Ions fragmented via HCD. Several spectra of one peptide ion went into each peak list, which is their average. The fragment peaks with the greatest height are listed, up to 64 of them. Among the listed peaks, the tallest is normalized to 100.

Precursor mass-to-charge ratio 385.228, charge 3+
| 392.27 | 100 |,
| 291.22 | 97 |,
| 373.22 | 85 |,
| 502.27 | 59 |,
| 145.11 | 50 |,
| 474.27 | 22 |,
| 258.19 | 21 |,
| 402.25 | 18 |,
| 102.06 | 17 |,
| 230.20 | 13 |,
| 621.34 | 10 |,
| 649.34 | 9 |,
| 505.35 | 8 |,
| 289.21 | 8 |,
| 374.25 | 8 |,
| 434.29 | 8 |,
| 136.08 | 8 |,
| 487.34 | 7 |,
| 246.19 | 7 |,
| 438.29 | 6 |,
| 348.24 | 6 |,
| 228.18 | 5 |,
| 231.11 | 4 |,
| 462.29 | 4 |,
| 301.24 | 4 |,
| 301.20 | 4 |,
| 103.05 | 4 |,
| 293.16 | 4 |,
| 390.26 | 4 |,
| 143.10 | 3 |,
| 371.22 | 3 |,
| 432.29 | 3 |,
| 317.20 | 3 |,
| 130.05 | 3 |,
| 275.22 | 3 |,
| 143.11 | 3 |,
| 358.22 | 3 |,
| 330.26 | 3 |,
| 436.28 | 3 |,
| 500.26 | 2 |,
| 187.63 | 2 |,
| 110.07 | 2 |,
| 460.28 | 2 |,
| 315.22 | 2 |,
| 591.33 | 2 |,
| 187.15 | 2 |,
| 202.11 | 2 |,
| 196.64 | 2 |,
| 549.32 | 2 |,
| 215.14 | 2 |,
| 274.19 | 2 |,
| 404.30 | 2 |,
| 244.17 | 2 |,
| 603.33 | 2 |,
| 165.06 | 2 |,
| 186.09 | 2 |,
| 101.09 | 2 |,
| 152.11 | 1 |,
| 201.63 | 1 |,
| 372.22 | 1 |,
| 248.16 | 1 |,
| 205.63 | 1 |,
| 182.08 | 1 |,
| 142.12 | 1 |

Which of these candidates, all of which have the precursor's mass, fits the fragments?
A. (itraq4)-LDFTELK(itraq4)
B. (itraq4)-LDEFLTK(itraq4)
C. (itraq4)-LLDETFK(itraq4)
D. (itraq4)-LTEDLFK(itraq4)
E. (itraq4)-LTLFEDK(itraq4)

(itraq4)-LDEFLTK(itraq4), choice B.

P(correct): 99%
Matched peaks:
ion	m/z
y1	291.22
y2	392.27
y2^2	196.64
y3	505.35
b1	258.19
b2	373.22
b3	502.27
b4	649.34
y1-NH3	274.19
y2-H2O	374.25
y2-H2O^2	187.63
y3-H2O	487.34
a1	230.20
a3	474.27
a4	621.34
int LT-CO	187.15
int LT	215.14
E immonium	102.06
intact tag	145.11